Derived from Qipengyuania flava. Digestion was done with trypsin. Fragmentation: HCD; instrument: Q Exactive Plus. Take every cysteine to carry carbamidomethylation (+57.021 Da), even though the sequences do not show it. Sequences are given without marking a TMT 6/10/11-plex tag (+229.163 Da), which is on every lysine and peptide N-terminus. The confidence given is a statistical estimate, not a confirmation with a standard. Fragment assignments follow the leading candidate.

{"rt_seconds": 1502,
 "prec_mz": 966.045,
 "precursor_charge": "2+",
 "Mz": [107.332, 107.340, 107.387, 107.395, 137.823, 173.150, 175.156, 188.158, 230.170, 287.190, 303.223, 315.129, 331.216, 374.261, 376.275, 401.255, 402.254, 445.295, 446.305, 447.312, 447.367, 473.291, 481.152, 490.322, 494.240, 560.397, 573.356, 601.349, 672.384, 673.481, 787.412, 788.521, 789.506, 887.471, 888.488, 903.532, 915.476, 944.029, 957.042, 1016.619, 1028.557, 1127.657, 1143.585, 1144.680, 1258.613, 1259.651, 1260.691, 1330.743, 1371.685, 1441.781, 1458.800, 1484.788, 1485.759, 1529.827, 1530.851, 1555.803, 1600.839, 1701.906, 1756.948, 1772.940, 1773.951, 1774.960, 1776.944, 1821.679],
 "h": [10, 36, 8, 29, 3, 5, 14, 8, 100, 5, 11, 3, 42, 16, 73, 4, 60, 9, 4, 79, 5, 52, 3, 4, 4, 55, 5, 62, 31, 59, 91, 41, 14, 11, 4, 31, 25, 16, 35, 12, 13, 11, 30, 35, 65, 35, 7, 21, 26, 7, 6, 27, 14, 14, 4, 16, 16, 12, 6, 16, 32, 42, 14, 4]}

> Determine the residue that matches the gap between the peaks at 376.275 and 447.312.
Subtraction gives 71.037, which matches the residue mass of alanine (A) (71.037).

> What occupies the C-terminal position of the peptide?
Lysine, symbol K.

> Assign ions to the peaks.
230.170 = tag ion | 787.412 = b6 | 447.312 = y2 | 376.275 = y1 | 1258.613 = b10 | 601.349 = b4 | 402.254 = b2 | 673.481 = y4 | 560.397 = y3 | 473.291 = b3 | 331.216 = b1 | 957.042 = prec-H2O^2 | 1144.680 = y8 | 672.384 = b5 | 903.532 = y6 | 1143.585 = b9 | 1484.788 = b12 | 1371.685 = b11 | 915.476 = b7 | 1330.743 = y10 | 1555.803 = b13 | 374.261 = a2 | 1529.827 = y12 | 1028.557 = b8 | 1016.619 = y7 | 303.223 = a1 | 887.471 = a7 | 1127.657 = y8-NH3 | 445.295 = a3 | 1441.781 = y11-NH3 | 1458.800 = y11 | 573.356 = a4 | 315.129 = QAD internal

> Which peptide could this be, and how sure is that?
TAAQADQLDDILAK
How sure: 0.99

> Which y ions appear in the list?
y1, y2, y3, y4, y6, y7, y8, y10, y11 and y12.